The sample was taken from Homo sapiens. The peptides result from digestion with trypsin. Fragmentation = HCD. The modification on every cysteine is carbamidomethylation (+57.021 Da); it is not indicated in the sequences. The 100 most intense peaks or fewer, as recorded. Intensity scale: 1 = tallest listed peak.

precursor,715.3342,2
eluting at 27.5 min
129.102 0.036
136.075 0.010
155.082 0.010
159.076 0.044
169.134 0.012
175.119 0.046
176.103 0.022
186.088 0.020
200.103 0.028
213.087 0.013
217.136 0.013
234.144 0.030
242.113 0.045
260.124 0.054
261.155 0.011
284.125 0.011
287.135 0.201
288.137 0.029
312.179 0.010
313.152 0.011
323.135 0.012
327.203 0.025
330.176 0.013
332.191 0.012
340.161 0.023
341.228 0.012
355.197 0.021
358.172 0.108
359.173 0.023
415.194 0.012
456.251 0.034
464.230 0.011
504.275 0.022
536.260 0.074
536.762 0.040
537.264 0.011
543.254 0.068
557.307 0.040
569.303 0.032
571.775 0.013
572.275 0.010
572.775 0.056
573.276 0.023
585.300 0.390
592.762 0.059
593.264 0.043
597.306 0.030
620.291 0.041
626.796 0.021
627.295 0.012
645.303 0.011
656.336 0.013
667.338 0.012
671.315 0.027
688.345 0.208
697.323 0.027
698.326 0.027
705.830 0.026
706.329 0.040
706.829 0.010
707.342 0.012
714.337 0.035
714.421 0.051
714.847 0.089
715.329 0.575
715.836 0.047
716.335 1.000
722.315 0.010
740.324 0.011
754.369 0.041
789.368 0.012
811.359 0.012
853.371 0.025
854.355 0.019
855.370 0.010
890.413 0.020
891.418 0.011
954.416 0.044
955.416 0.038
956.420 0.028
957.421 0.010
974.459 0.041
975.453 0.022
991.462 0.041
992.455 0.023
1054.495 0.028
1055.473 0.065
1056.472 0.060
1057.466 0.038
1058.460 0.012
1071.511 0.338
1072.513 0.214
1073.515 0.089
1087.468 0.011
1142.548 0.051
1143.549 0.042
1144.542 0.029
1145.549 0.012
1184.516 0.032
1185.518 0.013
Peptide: TGQAPGYSYTAANK via the M+1 peak - very likely
Modifications: none
Share of listed intensity explained: 29%
Backbone bonds with an ion: 9 of 13
Source protein: Cytochrome c (CYCS, P99999)
Peak assignments: 1071.511 [y10] | 1072.513 [y10 13C] | 287.135 [b3] | 358.172 [b4] | 1073.515 [y10 13C2] | 536.260 [y10++] | 1142.548 [y11] | 159.076 [b2] | 1143.549 [y11 13C] | 754.369 [y7] | 974.459 [y9] | 536.762 [y10++ 13C] | 706.329 [precursor-NH3++] | 129.102 [y1-H2O] | 288.137 [b3 13C] | 1054.495 [y10-NH3] | 705.830 [precursor-H2O++] | 359.173 [b4 13C] | 340.161 [b4-H2O] | 504.275 [y5] | 626.796 [y12-H2O++] | 330.176 [a4] | 571.775 [y11++] | 627.295 [y12-H2O++ 13C] | 667.338 [y6] | 332.191 [y3] | 537.264 [y10++ 13C2] | 261.155 [y2] | 136.075 [Y immonium] | 572.275 [y11++ 13C] | 706.829 [precursor-NH3++ 13C]